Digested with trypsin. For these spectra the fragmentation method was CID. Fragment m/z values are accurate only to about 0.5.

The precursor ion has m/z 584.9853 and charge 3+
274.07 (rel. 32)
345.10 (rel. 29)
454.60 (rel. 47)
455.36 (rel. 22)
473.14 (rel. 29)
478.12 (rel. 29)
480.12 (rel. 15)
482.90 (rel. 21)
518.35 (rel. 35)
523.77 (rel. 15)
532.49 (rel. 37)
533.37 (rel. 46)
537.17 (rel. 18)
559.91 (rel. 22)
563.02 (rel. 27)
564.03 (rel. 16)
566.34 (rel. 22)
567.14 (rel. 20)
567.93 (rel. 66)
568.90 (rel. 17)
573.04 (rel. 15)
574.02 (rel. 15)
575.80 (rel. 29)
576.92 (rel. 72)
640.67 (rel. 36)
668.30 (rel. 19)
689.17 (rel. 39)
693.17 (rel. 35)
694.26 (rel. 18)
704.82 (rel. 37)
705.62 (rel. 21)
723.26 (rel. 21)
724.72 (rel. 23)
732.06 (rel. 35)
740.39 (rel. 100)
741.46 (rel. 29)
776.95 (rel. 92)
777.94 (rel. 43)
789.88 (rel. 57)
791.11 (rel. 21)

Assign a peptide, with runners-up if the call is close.
SIPRPDVAEVCIQAVR (0.99)

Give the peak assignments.
  274.07 y2
  345.10 y3
  473.14 y4
  689.17 y6
  776.95 y14^2
  518.35 y14^3
  532.49 b10^2
  640.67 b12^2
  704.82 b13^2
  740.39 b14^2
  789.88 b15^2
  523.77 b10-18^2

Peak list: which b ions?
b10, b12, b13, b14 and b15.

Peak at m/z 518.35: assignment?
m/z 518.35 corresponds to y14^3, i.e. the last 14 residues (PRPDVAEVCIQAVR), charge 3+.

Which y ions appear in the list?
y2, y3, y4, y6 and y14.